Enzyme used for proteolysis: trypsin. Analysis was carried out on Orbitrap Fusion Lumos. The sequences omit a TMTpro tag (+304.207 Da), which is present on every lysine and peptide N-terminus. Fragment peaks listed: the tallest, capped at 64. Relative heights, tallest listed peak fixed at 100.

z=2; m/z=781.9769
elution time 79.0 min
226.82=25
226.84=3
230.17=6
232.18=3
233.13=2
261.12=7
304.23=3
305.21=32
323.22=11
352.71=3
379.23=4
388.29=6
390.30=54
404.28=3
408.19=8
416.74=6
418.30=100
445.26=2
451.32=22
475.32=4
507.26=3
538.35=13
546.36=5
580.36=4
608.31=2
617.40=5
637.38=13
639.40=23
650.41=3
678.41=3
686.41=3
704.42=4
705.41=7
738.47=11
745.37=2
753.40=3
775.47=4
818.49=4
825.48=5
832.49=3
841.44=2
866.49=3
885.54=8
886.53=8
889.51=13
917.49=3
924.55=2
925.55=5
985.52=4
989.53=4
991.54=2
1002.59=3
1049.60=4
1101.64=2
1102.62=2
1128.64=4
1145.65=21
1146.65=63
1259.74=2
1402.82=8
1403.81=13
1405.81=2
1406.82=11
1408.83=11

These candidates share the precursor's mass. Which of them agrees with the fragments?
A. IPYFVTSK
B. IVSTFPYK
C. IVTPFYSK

A
Compare the matched b and y ions: 10 for A, 3 for B and 4 for C.

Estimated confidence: confident, 99%
Ion assignments: internal PY-CO at 233.13, internal PY at 261.12, intact tag at 305.21, a1 at 390.30, internal PYF at 408.19, b1 at 418.30, y1 at 451.32, internal PYFV at 507.26, y2 at 538.35, internal PYFVT at 608.31, y3 at 639.40, a3 at 650.41, b3 at 678.41, y4 at 738.47, b4 at 825.48, y5 at 885.54, y5 M+1 at 886.53, b5 at 924.55, y7 at 1145.65